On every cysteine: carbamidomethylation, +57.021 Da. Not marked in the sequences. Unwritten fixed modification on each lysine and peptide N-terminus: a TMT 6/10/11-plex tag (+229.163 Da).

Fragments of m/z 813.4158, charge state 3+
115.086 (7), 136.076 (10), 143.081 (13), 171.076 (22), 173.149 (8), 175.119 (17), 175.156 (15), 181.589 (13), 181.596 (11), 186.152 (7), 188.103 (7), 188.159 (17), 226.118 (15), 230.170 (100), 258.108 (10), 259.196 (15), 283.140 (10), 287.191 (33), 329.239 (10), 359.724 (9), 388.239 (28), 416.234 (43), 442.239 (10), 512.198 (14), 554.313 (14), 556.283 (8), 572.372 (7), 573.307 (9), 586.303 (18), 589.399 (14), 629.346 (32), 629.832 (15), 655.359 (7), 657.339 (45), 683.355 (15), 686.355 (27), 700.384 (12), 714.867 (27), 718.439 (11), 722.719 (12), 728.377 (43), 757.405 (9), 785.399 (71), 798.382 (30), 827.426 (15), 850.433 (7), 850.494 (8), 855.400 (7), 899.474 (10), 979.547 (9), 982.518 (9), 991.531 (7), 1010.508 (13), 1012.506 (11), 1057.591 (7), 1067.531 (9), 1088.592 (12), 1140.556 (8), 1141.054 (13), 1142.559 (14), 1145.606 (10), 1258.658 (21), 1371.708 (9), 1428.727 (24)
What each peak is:
- 175.119: y1
- 589.399: y3
- 718.439: y4
- 359.724: y4++
- 991.531: y7
- 1088.592: y8
- 1145.606: y9
- 573.307: y9++
- 1258.658: y10
- 629.832: y10++
- 1371.708: y11
- 686.355: y11++
- 1428.727: y12
- 714.867: y12++
- 827.426: y14++
- 287.191: b1
- 416.234: b2
- 586.303: b4
- 657.339: b5
- 728.377: b6
- 785.399: b7
- 1010.508: b9
- 1067.531: b10
- 572.372: y3-NH3
- 259.196: a1
- 388.239: a2
- 629.346: a5
- 700.384: a6
- 757.405: a7
- 982.518: a9
- 115.086: AA-CO internal
- 143.081: AA internal
- 171.076: P[Oxidation]G internal
- 226.118: PQ internal
- 283.140: GPQ internal
- 230.170: whole tag
Peptide call: GEP[Oxidation]GAAGPQGP[Oxidation]P[Oxidation]GPSGEEGKR
Match confidence: moderate, 75%
Not ruled out: none
Observed mass: 2437.226 Da

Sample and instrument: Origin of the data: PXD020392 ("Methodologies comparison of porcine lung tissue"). The sample material stems from Sus scrofa domesticus. Experimental condition: material: lung tissue; tmt mix: control and hydrogen sulfide inhalation lung samples; fraction: fraction 4. Protein digestion was performed with trypsin. The peptide ions were fragmented by HCD; the mass spectrometer was Orbitrap Fusion Lumos.